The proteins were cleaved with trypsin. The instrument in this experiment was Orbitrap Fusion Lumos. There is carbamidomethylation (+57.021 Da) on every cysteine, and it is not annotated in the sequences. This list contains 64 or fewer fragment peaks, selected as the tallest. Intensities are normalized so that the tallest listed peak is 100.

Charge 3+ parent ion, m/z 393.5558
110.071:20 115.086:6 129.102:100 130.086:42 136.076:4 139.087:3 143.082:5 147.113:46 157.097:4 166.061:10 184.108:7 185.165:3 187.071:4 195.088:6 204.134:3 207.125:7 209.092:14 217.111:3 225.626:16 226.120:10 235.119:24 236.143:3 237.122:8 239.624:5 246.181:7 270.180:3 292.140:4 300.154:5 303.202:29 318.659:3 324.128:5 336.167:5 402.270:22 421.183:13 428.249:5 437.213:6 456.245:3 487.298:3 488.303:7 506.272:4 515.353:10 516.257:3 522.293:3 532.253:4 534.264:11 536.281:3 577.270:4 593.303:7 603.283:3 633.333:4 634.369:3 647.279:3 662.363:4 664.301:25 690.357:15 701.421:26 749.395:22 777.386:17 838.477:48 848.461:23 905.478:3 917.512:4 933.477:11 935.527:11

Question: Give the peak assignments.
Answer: 147.113 = y1 +K | 246.181 = y2 +V | 303.202 = y3 +G | 402.270 = y4 +V | 515.353 = y5 +I | 701.421 = y7 +GE | 838.477 = y8 +H | 935.527 = y9 +P | 239.624 = b4^2+ | 664.301 = b6 +GE | 777.386 = b7 +I | 933.477 = b9 +VG | 129.102 = y1-18 | 130.086 = y1-17 | 917.512 = y9-18 | 226.120 = b2-18 | 647.279 = b6-17 | 749.395 = a7 | 905.478 = a9 | 157.097 = internal VG | 187.071 = internal GE | 195.088 = internal HG | 207.125 = internal PH-28 | 235.119 = internal PH | 270.180 = internal IVG | 292.140 = internal PHG | 300.154 = internal GEI | 324.128 = internal HGE | 421.183 = internal PHGE | 437.213 = internal HGEI | 534.264 = internal PHGEI | 633.333 = internal PHGEIV | 110.071 = H immonium

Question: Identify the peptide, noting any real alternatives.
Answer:
1. DKPHGEIVGVK (99%)

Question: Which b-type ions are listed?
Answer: b4, b6, b7 and b9.

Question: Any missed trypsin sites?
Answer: Missed cleavages: none.

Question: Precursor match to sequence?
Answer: Calculation gives m/z 393.5558, hence an error of 0.0 ppm.